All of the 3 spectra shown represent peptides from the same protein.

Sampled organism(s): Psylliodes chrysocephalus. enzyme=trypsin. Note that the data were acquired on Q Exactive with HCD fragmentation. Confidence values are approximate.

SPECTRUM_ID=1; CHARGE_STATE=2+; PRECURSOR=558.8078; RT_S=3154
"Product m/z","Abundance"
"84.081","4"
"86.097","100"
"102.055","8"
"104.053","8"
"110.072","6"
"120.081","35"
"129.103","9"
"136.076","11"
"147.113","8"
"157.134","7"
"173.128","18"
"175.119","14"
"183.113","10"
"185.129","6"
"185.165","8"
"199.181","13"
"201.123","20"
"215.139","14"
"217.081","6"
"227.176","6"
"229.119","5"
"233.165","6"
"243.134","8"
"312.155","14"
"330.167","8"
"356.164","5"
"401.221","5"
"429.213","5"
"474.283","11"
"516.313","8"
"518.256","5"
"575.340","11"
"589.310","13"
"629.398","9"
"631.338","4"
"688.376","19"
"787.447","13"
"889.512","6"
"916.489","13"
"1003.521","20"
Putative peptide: ISEVVDLWR
Est. probability: 99%
Marked peaks:
immonium L/I 86.097
immonium E 102.055
a2 173.128
y1 175.119
b2-H2O 183.113
b2 201.123
internal-SE 217.081
internal-EV 229.119
b3-H2O 312.155
b3 330.167
y3 474.283
y4 589.310
y5 688.376
y6 787.447
y7 916.489
y8 1003.521

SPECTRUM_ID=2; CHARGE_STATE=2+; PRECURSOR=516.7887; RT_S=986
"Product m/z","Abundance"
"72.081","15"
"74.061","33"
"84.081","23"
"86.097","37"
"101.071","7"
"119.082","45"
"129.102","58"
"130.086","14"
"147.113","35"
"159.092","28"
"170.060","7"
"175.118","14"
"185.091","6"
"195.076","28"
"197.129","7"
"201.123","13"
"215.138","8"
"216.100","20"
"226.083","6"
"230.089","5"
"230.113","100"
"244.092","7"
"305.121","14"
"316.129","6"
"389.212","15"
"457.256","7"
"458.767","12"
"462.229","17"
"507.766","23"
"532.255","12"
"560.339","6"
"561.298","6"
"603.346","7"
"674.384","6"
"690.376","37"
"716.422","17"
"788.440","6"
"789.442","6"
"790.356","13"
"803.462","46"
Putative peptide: TQLSTINQK
Est. probability: 99%
Marked peaks:
a1 74.061
immonium K-NH3 84.081
immonium L/I 86.097
immonium Q 101.071
y1-H2O 129.102
y1-NH3 130.086
y1 147.113
internal-TI-H2O 197.129
internal-LS 201.123
internal-TI 215.138
b2 230.113
y3 389.212
y8-H2O^2 457.256
y5 603.346
y6 690.376
y7 803.462

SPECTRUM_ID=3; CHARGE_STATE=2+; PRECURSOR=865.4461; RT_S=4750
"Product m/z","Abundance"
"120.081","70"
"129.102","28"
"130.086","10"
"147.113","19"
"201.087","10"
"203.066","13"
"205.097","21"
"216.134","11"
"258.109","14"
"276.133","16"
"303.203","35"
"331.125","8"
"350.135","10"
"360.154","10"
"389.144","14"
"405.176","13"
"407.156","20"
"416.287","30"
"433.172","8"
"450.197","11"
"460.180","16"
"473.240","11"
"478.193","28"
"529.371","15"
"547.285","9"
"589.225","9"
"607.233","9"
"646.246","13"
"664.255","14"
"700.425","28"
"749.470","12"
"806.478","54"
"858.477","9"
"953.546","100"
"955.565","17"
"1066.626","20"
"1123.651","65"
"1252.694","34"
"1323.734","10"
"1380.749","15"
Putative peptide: SDFGAEGIFGGYLLGVK
Est. probability: 99%
Marked peaks:
immonium F 120.081
y1-H2O 129.102
y1-NH3 130.086
y1 147.113
internal-AE 201.087
b2 203.066
internal-FG 205.097
internal-GAE 258.109
internal-FGA 276.133
y3 303.203
b3 350.135
b4-H2O 389.144
internal-FGAE 405.176
b4 407.156
y4 416.287
a5 450.197
b5-H2O 460.180
b5 478.193
y5 529.371
b6-H2O 589.225
b6 607.233
b7-H2O 646.246
b7 664.255
y8 806.478
y9 953.546
y10 1066.626
y11 1123.651
y12 1252.694
y13 1323.734
y14 1380.749

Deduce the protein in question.
Coatomer subunit beta' (PSYICH_LOCUS5476, A0A9P0CRC7).

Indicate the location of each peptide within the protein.
SDFGAEGIFGGYLLGVK (428-444), ISEVVDLWR (767-775), TQLSTINQK (776-784).

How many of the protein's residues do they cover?
The coverage comes to 35 of 906 residues, or 4%.